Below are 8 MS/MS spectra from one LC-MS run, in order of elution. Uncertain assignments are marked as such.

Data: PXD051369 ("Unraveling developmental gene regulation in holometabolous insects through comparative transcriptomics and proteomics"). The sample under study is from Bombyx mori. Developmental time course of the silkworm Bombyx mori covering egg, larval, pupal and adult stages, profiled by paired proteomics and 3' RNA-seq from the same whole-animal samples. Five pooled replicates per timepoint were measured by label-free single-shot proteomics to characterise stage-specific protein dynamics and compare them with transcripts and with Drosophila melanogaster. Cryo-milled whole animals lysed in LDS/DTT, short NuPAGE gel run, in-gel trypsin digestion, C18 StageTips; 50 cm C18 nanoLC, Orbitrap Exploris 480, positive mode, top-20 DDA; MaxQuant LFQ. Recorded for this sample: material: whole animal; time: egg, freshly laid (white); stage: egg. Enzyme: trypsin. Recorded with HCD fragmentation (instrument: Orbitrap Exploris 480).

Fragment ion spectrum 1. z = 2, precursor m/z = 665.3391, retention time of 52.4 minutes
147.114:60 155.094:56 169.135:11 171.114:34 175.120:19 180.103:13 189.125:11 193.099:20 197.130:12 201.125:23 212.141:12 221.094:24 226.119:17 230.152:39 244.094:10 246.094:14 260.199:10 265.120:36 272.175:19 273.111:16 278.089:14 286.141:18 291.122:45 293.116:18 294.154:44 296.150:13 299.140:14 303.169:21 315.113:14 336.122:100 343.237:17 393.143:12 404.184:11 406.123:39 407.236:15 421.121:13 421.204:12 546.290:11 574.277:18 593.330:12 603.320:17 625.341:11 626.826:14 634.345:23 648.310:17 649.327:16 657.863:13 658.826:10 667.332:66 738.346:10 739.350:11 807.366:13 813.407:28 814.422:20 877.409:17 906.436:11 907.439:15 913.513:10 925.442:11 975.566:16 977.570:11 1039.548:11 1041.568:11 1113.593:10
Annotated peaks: no assignments
Top candidate: no reliable match

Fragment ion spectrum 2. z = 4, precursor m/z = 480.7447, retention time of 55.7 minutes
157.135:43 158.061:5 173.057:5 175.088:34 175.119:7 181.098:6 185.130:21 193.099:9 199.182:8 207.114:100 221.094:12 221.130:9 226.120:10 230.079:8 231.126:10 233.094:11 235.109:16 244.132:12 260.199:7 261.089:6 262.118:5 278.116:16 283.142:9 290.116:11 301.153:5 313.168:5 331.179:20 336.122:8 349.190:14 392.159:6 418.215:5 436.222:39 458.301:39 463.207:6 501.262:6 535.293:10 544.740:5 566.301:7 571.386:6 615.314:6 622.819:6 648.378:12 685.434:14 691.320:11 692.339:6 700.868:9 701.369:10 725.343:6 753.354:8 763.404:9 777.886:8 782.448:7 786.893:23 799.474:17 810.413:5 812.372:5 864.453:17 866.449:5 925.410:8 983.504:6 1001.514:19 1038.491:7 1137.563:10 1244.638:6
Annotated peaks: y2 = 349.190, y3 = 436.222, y4 = 535.293, y5 = 648.378, y6 = 763.404, y7 = 864.453, y8 = 1001.514, y8²⁺ = 501.262, y10 = 1244.638, y10²⁺ = 622.819, y12²⁺ = 700.868, y14²⁺ = 786.893, b2 = 185.130, y2-H2O = 331.179, y3-H2O = 418.215, y8-H2O = 983.504, b15-NH3²⁺ = 777.886, a2 = 157.135, internal GDG = 230.079, internal YGD = 336.122, y12²⁺ iso1 = 701.369
Top candidate: IAYGDGVDKHTDLVSW(ox)K
Estimated probability: 0.75

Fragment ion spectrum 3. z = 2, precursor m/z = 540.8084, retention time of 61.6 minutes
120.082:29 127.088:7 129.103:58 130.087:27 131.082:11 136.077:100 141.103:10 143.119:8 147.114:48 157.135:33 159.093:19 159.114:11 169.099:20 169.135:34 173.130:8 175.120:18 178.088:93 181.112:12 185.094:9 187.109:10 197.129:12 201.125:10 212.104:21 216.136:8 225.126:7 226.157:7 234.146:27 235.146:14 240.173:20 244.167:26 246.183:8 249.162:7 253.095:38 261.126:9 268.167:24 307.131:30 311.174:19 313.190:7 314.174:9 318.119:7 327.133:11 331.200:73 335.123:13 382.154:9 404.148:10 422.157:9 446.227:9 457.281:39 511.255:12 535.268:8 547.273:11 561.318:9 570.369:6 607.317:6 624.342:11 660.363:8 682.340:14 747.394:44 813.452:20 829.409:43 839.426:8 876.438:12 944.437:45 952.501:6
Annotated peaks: y1 = 147.114, y2 = 246.183, y4 = 457.281, y5 = 570.369, y7 = 813.452, b2 = 268.167, b4 = 511.255, b5 = 624.342, y1-H2O = 129.103, y1-NH3 = 130.087, b5-NH3 = 607.317, a2 = 240.173
Top candidate: (+26)-LQENLPNVK
Estimated probability: 0.90

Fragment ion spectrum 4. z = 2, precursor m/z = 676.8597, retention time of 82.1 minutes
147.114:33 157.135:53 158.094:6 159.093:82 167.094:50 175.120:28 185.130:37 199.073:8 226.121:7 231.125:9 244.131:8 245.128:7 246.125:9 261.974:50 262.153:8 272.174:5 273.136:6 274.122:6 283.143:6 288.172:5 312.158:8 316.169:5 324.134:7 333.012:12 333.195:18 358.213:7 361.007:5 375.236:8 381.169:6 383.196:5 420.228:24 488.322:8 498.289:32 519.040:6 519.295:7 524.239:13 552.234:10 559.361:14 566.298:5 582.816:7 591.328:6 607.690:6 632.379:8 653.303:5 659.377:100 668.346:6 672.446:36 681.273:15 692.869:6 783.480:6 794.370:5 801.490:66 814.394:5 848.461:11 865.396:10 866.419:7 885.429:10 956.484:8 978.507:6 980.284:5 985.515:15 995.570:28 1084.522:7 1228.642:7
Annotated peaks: y1 = 175.120, y2 = 262.153, y3 = 375.236, y4 = 488.322, y5 = 559.361, y6 = 672.446, y7 = 801.490, y8 = 995.570, y8²⁺ = 498.289, y9²⁺ = 591.328, b4 = 552.234, b5 = 681.273, b6 = 794.370, b7 = 865.396, y1-NH3 = 158.094, y2-NH3 = 245.128, y3-NH3 = 358.213, y7-H2O = 783.480, y9-NH3²⁺ = 582.816, a4 = 524.239, precursor-NH3²⁺ = 668.346, Imm-W = 159.093
Top candidate: GNWH(cam)ELAILSR
Estimated probability: 0.90
Molecular formula: C60H93N19O17

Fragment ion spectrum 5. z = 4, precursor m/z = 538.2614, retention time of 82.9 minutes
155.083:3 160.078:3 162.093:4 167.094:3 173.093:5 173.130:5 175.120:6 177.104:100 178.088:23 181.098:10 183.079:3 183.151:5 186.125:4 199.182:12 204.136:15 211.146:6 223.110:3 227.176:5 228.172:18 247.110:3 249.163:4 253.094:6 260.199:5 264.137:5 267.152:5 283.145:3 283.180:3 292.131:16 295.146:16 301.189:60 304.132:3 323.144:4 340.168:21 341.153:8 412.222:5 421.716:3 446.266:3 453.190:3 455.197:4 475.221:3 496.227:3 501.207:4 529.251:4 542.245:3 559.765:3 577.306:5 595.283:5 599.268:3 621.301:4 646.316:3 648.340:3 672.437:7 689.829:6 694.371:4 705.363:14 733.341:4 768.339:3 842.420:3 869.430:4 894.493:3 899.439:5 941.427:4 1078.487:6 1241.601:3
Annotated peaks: y2 = 204.136, y3 = 301.189, y5 = 577.306, y6 = 648.340, y7 = 705.363, y8 = 842.420, y8²⁺ = 421.716, y9 = 899.439, y12 = 1241.601, y12²⁺ = 621.301, y13²⁺ = 689.829, b3 = 496.227, y2-H2O = 186.125, y3-H2O = 283.180, y4-H2O = 412.222, a1 = 177.104, a2 = 340.168, internal PG = 155.083, internal HD = 253.094, internal YQ-CO = 264.137, internal YQ = 292.131, internal YQY = 455.197
Top candidate: (cam)-FYQYIHDQVGHGAFEPGK
Estimated probability: 0.70

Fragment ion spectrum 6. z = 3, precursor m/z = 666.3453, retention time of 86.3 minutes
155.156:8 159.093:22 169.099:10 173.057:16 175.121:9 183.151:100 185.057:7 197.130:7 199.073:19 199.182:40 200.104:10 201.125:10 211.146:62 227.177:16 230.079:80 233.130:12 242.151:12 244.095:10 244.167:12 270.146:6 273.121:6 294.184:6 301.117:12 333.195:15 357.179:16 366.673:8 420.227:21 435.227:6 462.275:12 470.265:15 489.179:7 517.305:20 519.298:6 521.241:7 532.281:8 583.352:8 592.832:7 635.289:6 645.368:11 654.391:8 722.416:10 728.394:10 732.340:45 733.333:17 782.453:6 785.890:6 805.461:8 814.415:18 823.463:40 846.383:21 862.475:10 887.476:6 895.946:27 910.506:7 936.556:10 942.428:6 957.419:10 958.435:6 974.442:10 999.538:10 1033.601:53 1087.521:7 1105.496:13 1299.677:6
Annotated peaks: y2 = 244.167, y4 = 521.241, y5 = 635.289, y6 = 732.340, y6²⁺ = 366.673, y7 = 846.383, y8 = 974.442, y9 = 1087.521, b2 = 227.177, b4 = 470.265, b5 = 583.352, b6 = 654.391, b7 = 782.453, b8 = 910.506, y8-NH3 = 957.419, a2 = 199.182, internal LQD = 357.179, internal PNNM(diox) = 489.179
Top candidate: ILQDIAQQLQNPNNM(diox)PK
Estimated probability: 0.90
Molecular formula: C84H141N25O29S

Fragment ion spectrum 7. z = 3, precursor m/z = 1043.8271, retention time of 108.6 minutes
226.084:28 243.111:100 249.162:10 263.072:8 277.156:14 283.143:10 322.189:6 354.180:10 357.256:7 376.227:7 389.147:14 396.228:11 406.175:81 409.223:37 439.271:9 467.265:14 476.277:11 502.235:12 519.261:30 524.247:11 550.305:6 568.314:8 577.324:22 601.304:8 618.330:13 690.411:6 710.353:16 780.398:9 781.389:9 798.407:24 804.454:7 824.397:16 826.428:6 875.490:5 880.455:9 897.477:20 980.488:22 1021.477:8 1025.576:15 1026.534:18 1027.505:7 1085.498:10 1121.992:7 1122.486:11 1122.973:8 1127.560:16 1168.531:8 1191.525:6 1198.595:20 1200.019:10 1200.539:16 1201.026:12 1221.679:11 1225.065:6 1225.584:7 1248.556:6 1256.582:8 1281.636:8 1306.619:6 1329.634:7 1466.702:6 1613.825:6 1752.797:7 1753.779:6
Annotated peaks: y2 = 322.189, y3 = 409.223, y4 = 524.247, y6 = 710.353, y7 = 824.397, y9 = 980.488, y10 = 1127.560, y11 = 1198.595, y12 = 1329.634, y13 = 1466.702, y16 = 1752.797, y20²⁺ = 1121.992, y23²⁺ = 1256.582, b2 = 243.111, b3 = 406.175, b4 = 519.261, b5 = 618.330, y22-NH3²⁺ = 1191.525, b2-NH3 = 226.084, b3-NH3 = 389.147, b4-NH3 = 502.235, b5-NH3 = 601.304, internal YL-CO = 249.162, internal YL = 277.156, internal YLV = 376.227, y20²⁺ iso1 = 1122.486
Top candidate: NQYLVLGVGTNW(diox)NGDHMAFGVNSVDSFR
Estimated probability: 0.85
Molecular formula: C137H201N39O44S

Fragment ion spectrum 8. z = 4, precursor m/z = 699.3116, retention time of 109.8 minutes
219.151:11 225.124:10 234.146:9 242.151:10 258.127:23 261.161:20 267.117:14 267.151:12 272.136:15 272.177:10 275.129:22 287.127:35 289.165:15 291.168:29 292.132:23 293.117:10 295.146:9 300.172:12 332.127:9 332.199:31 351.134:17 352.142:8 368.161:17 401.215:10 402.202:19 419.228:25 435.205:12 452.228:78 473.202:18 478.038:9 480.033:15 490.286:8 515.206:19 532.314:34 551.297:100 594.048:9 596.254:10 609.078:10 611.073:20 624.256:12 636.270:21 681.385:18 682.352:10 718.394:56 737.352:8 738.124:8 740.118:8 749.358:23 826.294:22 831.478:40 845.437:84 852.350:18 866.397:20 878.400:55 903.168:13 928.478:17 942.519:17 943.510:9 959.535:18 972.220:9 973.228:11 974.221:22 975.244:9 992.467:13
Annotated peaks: y2 = 289.165, y3 = 452.228, y4 = 551.297, y6 = 845.437, y7 = 992.467, b2 = 275.129, b4 = 624.256, b5 = 737.352, b6 = 866.397, b13²⁺ = 852.350, y2-NH3 = 272.136, y3-NH3 = 435.205, y7-CH4SO = 928.478
Top candidate: HHWYLEPSMYES(fo)DVM(ox)FFVYNR
Estimated probability: 0.40
Not ruled out: HHWYLEPS(fo)MYESDVM(ox)FFVYNR 0.40
Positional isomers that this scan does not fully resolve.